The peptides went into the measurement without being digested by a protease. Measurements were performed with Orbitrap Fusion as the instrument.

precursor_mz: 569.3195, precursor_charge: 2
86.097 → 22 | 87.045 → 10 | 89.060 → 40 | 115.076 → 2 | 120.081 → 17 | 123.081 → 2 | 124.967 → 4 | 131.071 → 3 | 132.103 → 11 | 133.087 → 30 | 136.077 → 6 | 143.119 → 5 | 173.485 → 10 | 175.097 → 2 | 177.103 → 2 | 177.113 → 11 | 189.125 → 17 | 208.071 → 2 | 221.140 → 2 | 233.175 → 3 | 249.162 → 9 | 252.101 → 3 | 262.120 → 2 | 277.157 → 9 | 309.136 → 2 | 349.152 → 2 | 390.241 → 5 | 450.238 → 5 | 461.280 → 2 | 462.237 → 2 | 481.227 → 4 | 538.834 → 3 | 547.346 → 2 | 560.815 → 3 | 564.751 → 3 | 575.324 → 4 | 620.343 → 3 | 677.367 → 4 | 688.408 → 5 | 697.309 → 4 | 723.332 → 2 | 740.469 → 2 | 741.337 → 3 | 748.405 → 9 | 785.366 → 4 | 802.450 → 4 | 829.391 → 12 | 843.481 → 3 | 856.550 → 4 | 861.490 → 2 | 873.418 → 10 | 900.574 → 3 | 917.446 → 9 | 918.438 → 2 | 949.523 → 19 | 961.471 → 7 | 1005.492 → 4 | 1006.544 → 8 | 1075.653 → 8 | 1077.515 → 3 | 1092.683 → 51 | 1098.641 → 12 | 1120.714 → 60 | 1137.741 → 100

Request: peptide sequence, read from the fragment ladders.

The precursor at m/z 569.3195, charge 2+, has a neutral mass of 1136.624 Da.

y series, read from the C-terminus, beginning at water plus a proton (19.018):
y1 132.103: +113.085 = L/I
y2 189.125: +57.022 = G
y? 450.238: +261.113 = a gap (could be F + N, in either order)
y? 620.343: +170.105 = a gap (could be A + V, or G + L/I, in either order)
y? 677.367: +57.024 = G
y? 748.405: +71.038 = A
y? 861.490: +113.085 = L/I
Final y -> MH+: 276.14 = a gap (could be L/I + Y, in either order)

b ions read from the N-terminal end; the starting point is a proton (1.007):
b2 277.157: +276.150 = a gap (could be L/I + Y, in either order)
b3 390.241: +113.084 = L/I
b4 461.280: +71.039 = A
b? 575.324: +114.044 = tentatively N, or G + G
b? 688.408: +113.084 = L/I
b? 802.450: +114.042 = tentatively N, or G + G
b? 949.523: +147.073 = F
b? 1006.544: +57.021 = G
(MH+ - H2O) less the final b ion: 113.08 = L/I

From b 575.324, y 620.343 and the neutral mass: 57.03 = G

That gives [276.150]LAGGL[114.042]FGL; these steps do not settle the rest. L is written for L/I.

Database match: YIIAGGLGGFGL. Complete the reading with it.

276.150: YI, 276.147 by calculation
114.042: GG, 114.043 by calculation
Its calculated mass is 1136.623 Da, and the precursor gives 1136.624.

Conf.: high
Peak identities: 132.103 is y1, 189.125 is y2, 450.238 is y5, 620.343 is y7, 677.367 is y8, 748.405 is y9, 861.490 is y10, 277.157 is b2, 390.241 is b3, 461.280 is b4, 575.324 is b6, 688.408 is b7, 802.450 is b9, 949.523 is b10, 1006.544 is b11, 249.162 is a2, 560.815 is precursor-17(2+), 262.120 is int(GGF), 86.097 is imm. L/I, 120.081 is imm. F, 136.077 is imm. Y